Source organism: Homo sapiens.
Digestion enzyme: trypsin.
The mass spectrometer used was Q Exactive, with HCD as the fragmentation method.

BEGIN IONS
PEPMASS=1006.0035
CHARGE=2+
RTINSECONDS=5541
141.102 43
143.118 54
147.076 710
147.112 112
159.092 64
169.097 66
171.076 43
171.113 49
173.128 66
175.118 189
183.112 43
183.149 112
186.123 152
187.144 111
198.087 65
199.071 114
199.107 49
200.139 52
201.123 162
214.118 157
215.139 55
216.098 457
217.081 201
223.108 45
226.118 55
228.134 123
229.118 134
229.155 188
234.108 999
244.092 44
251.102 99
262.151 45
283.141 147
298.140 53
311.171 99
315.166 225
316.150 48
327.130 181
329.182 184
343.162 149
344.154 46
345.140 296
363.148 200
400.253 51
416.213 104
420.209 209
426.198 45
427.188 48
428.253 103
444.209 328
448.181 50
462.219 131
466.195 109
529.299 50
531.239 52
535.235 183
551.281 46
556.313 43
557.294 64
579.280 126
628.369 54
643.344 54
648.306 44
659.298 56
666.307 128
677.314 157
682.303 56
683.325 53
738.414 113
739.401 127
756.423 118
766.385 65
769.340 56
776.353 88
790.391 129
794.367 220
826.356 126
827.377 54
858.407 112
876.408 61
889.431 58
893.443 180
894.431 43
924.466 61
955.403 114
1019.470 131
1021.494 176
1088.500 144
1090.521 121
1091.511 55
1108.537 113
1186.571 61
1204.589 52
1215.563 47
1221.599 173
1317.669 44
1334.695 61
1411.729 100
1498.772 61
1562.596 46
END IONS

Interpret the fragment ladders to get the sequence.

The precursor has m/z 1006.0035 and charge 2+, which gives a neutral mass of 2009.992 Da.

Reading the y ions from the C-terminus, with water plus a proton (19.018) as the start:
y1 147.076: +128.058 = Q
y2 234.108: +87.032 = S
y3 363.148: +129.040 = E
y4 462.219: +99.071 = V
y6 677.314: +215.095 = a gap that may be N + T, or Q + S (this step gives no order)
y7 790.391: +113.077 = L/I
From the final y ion to the whole peptide (MH+): 1220.61 = an open gap

b fragments, read from the N-terminus, starting with one proton (1.007):
b2 251.102: +250.095 = a gap that may be S + Y (this step gives no order)
b4 466.195: +215.093 = a gap that may be N + T, or Q + S (this step gives no order)
b5 579.280: +113.085 = L/I
b6 666.307: +87.027 = S
b7 794.367: +128.060 = Q
b8 893.443: +99.076 = V
b9 1021.494: +128.051 = Q
b10 1108.537: +87.043 = S
b12 1334.695: +226.158 = tentatively L/I + L/I

Across the two ladders, b 1108.537 to the complement of y 790.391: 113.08 = L/I

That gives [250.095][215.093]LSQVQSLL[215.095]VESQ; these steps do not settle the rest. Any L could be I.

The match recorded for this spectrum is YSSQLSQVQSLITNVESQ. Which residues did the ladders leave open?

The gap of 250.095 is YS, calculated 250.095.
The gap of 215.093 is SQ, calculated 215.091.
The gap of 215.095 is TN, calculated 215.091.
Its calculated mass is 2009.991 Da, and the precursor gives 2009.992.

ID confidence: 0.99
Annotated peaks: 234.108 is y2, 147.076 is y1, 216.098 is y2-H2O, 444.209 is y4-H2O, 345.140 is y3-H2O, 315.166 is internal SQV, 794.367 is b7, 217.081 is y2-NH3, 363.148 is y3, 329.182 is internal SQL, 893.443 is b8, 1021.494 is b9, 1221.599 is b11, 201.123 is internal LS, 214.118 is internal NV, 677.314 is y6, 186.123 is internal NV-CO, 343.162 is internal NVE, 229.118 is internal VE, 462.219 is y4, 790.391 is y7, 666.307 is b6, 579.280 is b5, 228.134 is internal QV, 1090.521 is b10-H2O, 1108.537 is b10, 187.144 is internal IT-CO, 466.195 is b4, 416.213 is internal SSQL, 428.253 is internal LSQV, 251.102 is b2, 311.171 is internal SQL-H2O, 776.353 is b7-H2O, 173.128 is internal LS-CO, 876.408 is b8-NH3, 1334.695 is b12, 659.298 is y6-H2O, 215.139 is internal IT, 1091.511 is b10-NH3, 298.140 is internal VES-H2O, 200.139 is internal QV-CO, 1204.589 is b11-NH3, 448.181 is b4-H2O, 316.150 is internal VES, 551.281 is a5, 223.108 is a2, 648.306 is b6-H2O, 1317.669 is b12-NH3, 183.112 is internal LS-H2O